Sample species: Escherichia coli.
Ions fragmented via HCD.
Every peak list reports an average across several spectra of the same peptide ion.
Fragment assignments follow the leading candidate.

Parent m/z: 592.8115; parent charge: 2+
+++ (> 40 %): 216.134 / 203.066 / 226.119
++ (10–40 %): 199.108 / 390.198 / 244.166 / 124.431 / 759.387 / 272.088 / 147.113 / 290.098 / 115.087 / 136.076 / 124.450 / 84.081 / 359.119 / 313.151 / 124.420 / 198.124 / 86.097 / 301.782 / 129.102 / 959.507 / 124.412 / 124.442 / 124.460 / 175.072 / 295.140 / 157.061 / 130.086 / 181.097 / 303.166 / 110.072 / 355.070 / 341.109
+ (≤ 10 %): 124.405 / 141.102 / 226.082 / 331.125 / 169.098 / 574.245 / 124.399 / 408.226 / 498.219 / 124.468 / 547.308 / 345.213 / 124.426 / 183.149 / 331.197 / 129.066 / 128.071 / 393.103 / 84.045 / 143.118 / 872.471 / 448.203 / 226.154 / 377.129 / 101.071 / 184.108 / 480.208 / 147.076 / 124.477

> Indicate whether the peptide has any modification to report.
None to report.

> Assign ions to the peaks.
ion	m/z
imm. Q-NH3	84.045
imm. K-NH3	84.081
imm. L/I	86.097
imm. Q	101.071
y1-H2O	129.102
y1-NH3	130.086
y1	147.113
a2	198.124
b2	226.119
y2-H2O	226.154
y2	244.166
b3-H2O	295.140
b3	313.151
y3	345.213
b4-H2O	408.226
y5	547.308
y7	759.387
y8	872.471
y9	959.507

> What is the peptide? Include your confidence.
PQSLPDTTTPK, very high, 99%

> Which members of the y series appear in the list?
y1, y2, y3, y5, y7, y8 and y9.

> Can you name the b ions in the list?
b2 and b3.